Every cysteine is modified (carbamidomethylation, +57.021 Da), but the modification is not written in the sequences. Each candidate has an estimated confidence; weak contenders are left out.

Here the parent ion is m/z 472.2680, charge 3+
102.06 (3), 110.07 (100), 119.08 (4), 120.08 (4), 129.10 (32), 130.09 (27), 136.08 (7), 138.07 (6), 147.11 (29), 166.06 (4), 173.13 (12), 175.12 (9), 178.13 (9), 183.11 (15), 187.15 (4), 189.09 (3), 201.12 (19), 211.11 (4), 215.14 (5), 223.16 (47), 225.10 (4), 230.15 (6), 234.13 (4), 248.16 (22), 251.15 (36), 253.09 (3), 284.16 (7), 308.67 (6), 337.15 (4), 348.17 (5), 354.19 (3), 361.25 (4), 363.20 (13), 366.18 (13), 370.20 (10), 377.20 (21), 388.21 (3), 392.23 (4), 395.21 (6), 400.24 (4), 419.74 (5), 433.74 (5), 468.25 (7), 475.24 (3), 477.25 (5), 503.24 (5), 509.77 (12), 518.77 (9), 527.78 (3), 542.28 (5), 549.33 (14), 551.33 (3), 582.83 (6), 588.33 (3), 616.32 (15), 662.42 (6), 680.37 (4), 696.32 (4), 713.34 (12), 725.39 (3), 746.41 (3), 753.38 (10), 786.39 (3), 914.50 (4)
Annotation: 110.07 imm H, 129.10 y1-H2O, 130.09 y1-NH3, 147.11 y1, 173.13 int IS-CO, 183.11 int IS-H2O, 187.15 int TL-CO, 189.09 int ST, 201.12 int IS, 215.14 int TL, 223.16 a2, 225.10 int DH-CO, 230.15 y2-H2O, 248.16 y2, 251.15 b2, 253.09 int DH, 308.67 b5++, 361.25 y3, 366.18 int HLD, 370.20 b3-H2O, 377.20 b6++, 388.21 b3, 400.24 y7++, 433.74 b7++, 468.25 b8-H2O++, 477.25 b8++, 503.24 int HLDH, 518.77 b9-H2O++, 527.78 b9++, 549.33 y5, 582.83 y10++, 588.33 a5, 616.32 b5, 662.42 y6, 725.39 a6, 753.38 b6, 914.50 y8
Proposed peptide: HIHLDHISTLTK [0.99]
Modifications: none | Molecular formula: C63H103N19O18 | Precursor mass error: +6.6 ppm | Explained intensity: 78% | Order not shown by the fragments: H1-I2

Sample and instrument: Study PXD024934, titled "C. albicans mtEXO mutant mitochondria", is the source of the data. The sample comes from Candida albicans. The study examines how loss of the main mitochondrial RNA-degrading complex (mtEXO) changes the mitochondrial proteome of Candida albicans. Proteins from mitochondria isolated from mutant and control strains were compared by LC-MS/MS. Sample conditions: material: isolated mitochondria; extract: FASP trypsin digest. Protease used: trypsin. Measured on LTQ Orbitrap Elite (HCD).